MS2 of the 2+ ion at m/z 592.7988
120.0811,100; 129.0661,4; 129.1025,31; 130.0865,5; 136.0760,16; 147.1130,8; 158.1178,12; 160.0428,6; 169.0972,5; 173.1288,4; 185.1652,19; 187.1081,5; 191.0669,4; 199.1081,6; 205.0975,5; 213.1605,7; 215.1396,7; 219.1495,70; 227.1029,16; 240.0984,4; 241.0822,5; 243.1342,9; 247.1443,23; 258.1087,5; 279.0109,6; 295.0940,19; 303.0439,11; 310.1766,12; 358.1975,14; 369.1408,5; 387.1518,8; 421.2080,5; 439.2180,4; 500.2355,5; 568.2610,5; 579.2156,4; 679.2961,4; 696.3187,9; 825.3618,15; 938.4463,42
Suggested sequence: FVLEQEEYK 0.99
Mods: none
Elemental formula: C55H81N11O18
Share of listed intensity explained: 77%
Termini: one end was not made by the enzyme
Stretches of unproven order: F1-V2
Assigned peaks:
- imm(F), 120.0811
- y1-18, 129.1025
- y1-17, 130.0865
- imm(Y), 136.0760
- y1, 147.1130
- VL-28 internal, 185.1652
- VL internal, 213.1605
- LE-28 internal, 215.1396
- a2, 219.1495
- EQ-18 internal, 240.0984
- LE internal, 243.1342
- b2, 247.1443
- EQ internal, 258.1087
- y2, 310.1766
- EQE-18 internal, 369.1408
- EQE internal, 387.1518
- y3-18, 421.2080
- y3, 439.2180
- LEQE internal, 500.2355
- y4, 568.2610
- y5-17, 679.2961
- y5, 696.3187
- y6, 825.3618
- y7, 938.4463

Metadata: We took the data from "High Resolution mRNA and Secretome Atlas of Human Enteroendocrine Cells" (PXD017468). Derived from Homo sapiens. Conditions of this sample: material: organoid conditioned medium; treatment: forskolin; dose: 10 µM; time: 24 h secretion after 5 days differentiation; extract: 10 kDa filtrate, endogenous peptides. Proteins were cut into peptides with trypsin. Instrument: Q Exactive HF, HCD.